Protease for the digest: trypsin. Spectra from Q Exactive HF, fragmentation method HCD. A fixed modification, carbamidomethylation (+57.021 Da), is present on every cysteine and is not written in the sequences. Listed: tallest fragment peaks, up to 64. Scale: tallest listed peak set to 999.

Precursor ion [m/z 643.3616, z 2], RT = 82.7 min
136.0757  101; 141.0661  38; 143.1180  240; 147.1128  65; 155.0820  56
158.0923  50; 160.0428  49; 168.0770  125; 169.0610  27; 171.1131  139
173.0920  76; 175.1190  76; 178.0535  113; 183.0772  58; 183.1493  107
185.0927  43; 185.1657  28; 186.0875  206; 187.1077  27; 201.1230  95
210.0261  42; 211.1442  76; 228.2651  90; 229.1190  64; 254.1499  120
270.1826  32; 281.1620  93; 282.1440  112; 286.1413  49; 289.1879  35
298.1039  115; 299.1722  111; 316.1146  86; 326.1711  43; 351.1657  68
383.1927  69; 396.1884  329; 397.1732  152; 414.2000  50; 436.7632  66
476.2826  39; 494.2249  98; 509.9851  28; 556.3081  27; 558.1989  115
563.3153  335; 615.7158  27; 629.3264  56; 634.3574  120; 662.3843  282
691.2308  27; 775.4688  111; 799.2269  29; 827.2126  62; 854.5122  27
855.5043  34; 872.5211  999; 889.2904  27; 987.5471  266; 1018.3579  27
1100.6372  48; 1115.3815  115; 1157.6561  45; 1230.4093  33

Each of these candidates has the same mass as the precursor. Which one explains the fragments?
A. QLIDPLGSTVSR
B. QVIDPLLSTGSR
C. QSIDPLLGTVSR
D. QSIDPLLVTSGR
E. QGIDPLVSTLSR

E.

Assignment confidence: 99%
Fragment ions:
872.5211,y8
563.3153,y5
396.1884,b4-H2O
662.3843,y6
987.5471,y9
143.1180,int GI-CO
186.0875,b2
397.1732,b4-NH3
171.1131,int GI
168.0770,b2-H2O
634.3574,precursor-H2O(2+)
282.1440,b3-NH3
299.1722,b3
775.4688,y7
183.1493,int PL-CO
494.2249,b5-NH3
201.1230,int LS
281.1620,b3-H2O
175.1190,y1
211.1442,int PL
383.1927,int GIDP
436.7632,y8(2+)
229.1190,int ID
158.0923,a2
414.2000,b4
286.1413,int GID
1100.6372,y10
1157.6561,y11
326.1711,int IDP
476.2826,y4
169.0610,b2-NH3
187.1077,int VS
854.5122,y8-H2O